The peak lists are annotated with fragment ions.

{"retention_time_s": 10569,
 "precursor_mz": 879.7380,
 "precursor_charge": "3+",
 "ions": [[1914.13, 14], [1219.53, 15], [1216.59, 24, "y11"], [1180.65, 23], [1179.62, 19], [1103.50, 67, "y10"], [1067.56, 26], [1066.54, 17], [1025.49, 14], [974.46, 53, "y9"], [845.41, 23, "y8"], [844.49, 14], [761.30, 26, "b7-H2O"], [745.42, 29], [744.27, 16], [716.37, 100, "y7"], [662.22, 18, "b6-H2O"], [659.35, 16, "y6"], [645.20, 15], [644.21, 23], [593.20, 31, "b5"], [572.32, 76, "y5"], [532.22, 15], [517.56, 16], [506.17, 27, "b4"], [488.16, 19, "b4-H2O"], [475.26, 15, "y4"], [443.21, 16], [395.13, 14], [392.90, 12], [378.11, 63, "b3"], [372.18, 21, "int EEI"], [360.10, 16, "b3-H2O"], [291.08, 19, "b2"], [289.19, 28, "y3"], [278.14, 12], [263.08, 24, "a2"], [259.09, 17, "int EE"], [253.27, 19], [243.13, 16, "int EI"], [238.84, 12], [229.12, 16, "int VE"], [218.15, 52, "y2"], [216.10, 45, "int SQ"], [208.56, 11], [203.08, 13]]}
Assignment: C(+39.99)FSQSSVEEIISALEEEGSPWAAK 75%
Precursor neutral mass: 2636.192 Da

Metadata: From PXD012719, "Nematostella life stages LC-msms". Species of origin: Nematostella vectensis. The sample was digested using trypsin. Spectra from Q Exactive, fragmentation method HCD.